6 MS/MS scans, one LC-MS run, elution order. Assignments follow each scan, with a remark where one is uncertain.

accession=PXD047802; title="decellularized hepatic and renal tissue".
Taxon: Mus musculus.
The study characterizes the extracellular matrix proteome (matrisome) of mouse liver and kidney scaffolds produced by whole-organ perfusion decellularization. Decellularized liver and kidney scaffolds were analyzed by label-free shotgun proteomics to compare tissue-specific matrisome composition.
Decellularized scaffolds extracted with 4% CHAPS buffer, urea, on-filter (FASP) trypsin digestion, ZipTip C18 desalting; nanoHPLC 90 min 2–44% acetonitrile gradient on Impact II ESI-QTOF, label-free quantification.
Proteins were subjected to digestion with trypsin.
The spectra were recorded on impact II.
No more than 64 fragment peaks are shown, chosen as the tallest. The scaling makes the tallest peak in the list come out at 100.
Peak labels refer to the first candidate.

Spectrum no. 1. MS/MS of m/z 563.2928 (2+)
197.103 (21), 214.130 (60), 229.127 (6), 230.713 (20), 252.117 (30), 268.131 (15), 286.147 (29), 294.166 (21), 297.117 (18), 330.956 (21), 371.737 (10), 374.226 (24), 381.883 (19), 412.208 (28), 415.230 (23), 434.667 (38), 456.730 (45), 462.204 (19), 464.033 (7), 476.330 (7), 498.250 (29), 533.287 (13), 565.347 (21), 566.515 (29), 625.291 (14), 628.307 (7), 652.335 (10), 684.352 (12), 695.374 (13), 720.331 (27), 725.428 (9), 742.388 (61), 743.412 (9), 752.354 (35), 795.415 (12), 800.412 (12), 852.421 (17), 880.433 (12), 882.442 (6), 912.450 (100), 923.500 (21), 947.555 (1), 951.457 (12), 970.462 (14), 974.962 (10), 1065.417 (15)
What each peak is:
- y8, 742.388
- y10, 912.450
- y10 2+, 456.730
- b2, 214.130
- b8, 752.354
- b9 2+, 412.208
- b10, 880.433
- b11, 951.457
- y2-NH3, 229.127
- y3-NH3, 286.147
- y7-NH3, 628.307
- b2-NH3, 197.103
- int P(+15.99)GP, 268.131
Proposed peptide: GRP(+15.99)GPP(+15.99)GTAGAR
Chance of being right: 0.65
Competing matches: something unlisted - 0.35

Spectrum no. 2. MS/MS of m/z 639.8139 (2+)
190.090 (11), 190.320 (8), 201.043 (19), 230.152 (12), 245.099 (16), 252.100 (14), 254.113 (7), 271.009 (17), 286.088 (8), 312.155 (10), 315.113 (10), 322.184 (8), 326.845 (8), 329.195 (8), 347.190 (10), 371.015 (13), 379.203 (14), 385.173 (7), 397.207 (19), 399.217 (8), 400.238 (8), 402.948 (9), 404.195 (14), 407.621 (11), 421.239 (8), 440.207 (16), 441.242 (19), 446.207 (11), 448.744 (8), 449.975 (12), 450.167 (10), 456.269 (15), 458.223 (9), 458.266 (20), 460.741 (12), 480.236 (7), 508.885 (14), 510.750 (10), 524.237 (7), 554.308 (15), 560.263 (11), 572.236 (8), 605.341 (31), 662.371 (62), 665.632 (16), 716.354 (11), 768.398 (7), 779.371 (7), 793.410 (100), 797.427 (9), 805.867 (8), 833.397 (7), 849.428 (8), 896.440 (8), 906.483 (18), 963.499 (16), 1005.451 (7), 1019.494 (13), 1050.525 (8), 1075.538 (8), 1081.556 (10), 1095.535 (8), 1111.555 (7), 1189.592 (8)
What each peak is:
- y4, 458.266
- y5, 605.341
- y6, 662.371
- y7, 793.410
- y7 2+, 397.207
- y8, 906.483
- y9, 963.499
- y4-NH3, 441.242
- y10-NH3, 1075.538
Proposed peptide: GEEGIMGFP(+15.99)GIR
Chance of being right: 0.70
Competing matches: something unlisted - 0.30

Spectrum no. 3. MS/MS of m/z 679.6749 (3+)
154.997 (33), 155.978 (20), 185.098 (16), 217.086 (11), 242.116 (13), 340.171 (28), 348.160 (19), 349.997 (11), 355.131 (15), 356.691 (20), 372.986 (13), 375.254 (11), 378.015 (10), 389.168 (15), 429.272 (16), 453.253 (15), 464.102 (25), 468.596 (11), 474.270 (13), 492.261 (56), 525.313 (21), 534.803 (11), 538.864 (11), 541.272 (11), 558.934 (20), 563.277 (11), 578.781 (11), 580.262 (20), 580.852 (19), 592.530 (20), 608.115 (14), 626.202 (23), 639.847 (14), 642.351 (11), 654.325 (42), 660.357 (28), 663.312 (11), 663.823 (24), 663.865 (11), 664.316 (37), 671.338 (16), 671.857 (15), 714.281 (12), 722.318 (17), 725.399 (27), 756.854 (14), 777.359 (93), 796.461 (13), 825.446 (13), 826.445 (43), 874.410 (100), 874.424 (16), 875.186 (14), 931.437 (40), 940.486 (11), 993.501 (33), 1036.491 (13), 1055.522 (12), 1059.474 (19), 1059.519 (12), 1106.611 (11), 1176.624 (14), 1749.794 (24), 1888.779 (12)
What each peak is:
- y4, 492.261
- y6, 664.316
- y7, 777.359
- y8, 874.410
- y9, 931.437
- y10, 1059.474
- y11 2+, 578.781
- y13 2+, 663.823
- y15 2+, 756.854
- b6, 525.313
- b12, 1106.611
- int P(+15.99)GA, 242.116
Proposed peptide: GLP(+15.99)GALGEIGPQGPP(+15.99)GDP(+15.99)GFR
Chance of being right: 0.35
Competing matches: something unlisted - 0.65

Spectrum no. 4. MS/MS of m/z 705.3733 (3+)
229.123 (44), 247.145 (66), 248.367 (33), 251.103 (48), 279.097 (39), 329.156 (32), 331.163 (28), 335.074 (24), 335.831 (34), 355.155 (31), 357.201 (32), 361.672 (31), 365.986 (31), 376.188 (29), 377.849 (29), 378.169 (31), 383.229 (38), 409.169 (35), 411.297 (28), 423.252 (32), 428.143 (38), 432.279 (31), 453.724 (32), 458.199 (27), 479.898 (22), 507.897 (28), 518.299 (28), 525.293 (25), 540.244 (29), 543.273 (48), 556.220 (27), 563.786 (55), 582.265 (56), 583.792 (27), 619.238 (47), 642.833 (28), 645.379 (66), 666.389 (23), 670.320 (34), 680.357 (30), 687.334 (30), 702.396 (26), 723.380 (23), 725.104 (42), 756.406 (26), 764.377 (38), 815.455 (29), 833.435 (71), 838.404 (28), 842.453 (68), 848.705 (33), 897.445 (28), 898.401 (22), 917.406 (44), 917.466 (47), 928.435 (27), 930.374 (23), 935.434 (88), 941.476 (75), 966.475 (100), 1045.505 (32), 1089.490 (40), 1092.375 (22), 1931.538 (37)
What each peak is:
- y7, 645.379
- b11, 935.434
- b13, 1089.490
- b11-H2O, 917.406
Proposed peptide: GPP(+15.99)GAQGPP(+15.99)GSPGPLGIAGLTGAR
Chance of being right: 0.20
Competing matches: GP(+15.99)P(+15.99)GAQGPPGSPGPLGIAGLTGAR - 0.10; something unlisted - 0.70

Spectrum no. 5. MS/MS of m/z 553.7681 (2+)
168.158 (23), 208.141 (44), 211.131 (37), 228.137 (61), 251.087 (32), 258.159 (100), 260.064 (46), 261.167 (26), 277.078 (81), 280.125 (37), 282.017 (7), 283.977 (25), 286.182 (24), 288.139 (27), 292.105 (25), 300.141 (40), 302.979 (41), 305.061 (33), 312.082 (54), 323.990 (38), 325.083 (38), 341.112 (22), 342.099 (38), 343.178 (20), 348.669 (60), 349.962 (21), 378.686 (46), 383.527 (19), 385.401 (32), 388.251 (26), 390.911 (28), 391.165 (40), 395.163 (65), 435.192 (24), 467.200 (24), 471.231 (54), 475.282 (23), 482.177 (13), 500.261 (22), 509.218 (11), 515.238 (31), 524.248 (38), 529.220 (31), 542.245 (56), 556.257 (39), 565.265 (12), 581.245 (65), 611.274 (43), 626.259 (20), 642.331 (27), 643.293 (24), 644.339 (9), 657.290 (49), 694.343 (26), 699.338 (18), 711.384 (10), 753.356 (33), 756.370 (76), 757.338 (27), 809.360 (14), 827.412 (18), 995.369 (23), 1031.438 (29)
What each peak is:
- y2, 280.125
- b5, 643.293
- b6, 756.370
- b7, 827.412
- b5-NH3, 626.259
- a2, 258.159
Proposed peptide: WVQDNIANF
Chance of being right: 0.45
Competing matches: something unlisted - 0.55

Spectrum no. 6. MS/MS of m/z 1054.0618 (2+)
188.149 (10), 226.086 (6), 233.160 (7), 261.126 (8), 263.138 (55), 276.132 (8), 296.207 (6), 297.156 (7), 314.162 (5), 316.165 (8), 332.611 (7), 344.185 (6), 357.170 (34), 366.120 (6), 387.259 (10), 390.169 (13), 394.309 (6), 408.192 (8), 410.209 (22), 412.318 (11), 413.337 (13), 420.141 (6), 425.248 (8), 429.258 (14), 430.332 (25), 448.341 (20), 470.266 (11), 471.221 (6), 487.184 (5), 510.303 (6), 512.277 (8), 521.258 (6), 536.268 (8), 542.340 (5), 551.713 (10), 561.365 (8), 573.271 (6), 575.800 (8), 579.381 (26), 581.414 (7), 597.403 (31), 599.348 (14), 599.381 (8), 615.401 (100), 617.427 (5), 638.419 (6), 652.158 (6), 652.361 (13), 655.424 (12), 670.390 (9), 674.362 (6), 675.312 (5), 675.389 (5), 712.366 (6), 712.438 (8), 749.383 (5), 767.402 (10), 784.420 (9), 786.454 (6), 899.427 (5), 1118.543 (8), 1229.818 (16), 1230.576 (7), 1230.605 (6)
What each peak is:
- y2, 263.138
- y3, 410.209
- b3, 357.170
- b4, 470.266
- b6, 670.390
- b7, 784.420
- b11, 1230.605
- b6-H2O, 652.361
- b7-NH3, 767.402
- int PYE, 390.169
Proposed peptide: LENLSLNPYEGLLLQFPF
Chance of being right: 0.90
Competing matches: nothing close
Calculated mass: 2106.1037 Da
Precursor mass error: +2.5 ppm
Bonds covered: 7 of 17
Peptide ends: one end was not made by the enzyme
Stretches of unproven order: L1-N3, S5-L6, P8-G11, L12-Q15, P17-F18